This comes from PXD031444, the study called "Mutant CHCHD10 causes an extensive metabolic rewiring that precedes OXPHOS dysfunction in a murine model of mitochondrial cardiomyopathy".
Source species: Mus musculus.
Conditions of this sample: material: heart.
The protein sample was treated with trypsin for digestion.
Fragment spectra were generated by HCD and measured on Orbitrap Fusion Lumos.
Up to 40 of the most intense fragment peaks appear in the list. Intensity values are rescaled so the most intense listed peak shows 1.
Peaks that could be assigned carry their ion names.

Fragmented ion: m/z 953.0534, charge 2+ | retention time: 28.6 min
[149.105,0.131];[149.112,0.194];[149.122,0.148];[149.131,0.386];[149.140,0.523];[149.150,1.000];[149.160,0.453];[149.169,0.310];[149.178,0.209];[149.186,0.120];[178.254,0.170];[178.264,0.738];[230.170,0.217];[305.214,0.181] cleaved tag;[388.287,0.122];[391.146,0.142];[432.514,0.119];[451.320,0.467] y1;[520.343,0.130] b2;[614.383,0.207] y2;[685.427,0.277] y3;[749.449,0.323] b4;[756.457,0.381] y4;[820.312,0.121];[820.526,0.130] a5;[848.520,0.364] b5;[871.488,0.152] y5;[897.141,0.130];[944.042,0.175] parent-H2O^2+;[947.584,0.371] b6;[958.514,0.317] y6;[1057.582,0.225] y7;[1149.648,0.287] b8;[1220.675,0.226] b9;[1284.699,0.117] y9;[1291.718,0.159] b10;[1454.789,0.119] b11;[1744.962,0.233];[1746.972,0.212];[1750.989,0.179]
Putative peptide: K(tmtpro)STQVVSDAAYK(tmtpro), very likely
Mods: a TMTpro tag on K1 and a TMTpro tag on K12; Chemical formula: C72[13C]14H143N17[15N]4O26; Calculated mass: 1904.0864 Da; Error: +3.1 ppm; Explained intensity: 44%; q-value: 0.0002; From protein: LIM zinc-binding domain-containing Nebulette (Nebl, Q9DC07); Protein positions: 148-159; Protein's organism: Mus musculus; Measured neutral mass: 1904.092 Da